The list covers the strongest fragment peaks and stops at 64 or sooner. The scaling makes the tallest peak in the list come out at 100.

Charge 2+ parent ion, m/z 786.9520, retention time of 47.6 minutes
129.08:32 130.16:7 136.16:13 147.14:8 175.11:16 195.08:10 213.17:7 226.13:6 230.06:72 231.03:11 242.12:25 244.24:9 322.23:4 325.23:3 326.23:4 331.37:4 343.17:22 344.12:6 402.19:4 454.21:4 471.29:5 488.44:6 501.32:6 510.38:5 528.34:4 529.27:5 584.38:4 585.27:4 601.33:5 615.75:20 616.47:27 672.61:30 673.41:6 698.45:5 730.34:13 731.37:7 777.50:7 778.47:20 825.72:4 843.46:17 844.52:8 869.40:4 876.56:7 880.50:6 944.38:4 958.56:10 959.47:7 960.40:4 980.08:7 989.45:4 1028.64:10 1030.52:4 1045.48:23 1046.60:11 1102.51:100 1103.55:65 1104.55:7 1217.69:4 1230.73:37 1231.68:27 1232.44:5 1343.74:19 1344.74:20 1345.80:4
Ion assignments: 175.11 y(1), 213.17 b(2)-NH3, 230.06 b(2), 325.23 b(3)-H2O, 326.23 b(3)-NH3, 343.17 b(3), 454.21 b(4)-NH3, 488.44 y(4), 510.38 b(5)-H2O, 528.34 b(5), 584.38 y(5)-NH3, 601.33 y(5), 615.75 y(11)++, 672.61 y(12)++, 730.34 b(7) or y(6), 843.46 y(7) or b(8), 944.38 a(9), 958.56 y(8), 959.47 y(8) M+1, 1045.48 y(9), 1046.60 y(9) M+1, 1102.51 y(10), 1103.55 y(10) M+1, 1230.73 y(11), 1231.68 y(11) M+1, 1343.74 y(12), 1344.74 y(12) M+1
Likeliest peptide: TQLKGSDLEITLVR [99%]
Elemental formula: C68H121N19O23
Bonds covered: 8 of 13
Observed mass: 1571.889 Da

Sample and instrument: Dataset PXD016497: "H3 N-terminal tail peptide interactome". The analysed material came from Xenopus laevis. Sample details: material: egg extract; extract: biotinylated H3.3 N-terminal tail peptide pull-down, streptavidin beads. Proteins were digested with trypsin. Fragment spectra were generated by HCD and measured on Orbitrap Fusion. Fragment masses are of low resolution, good to about 0.5 m/z.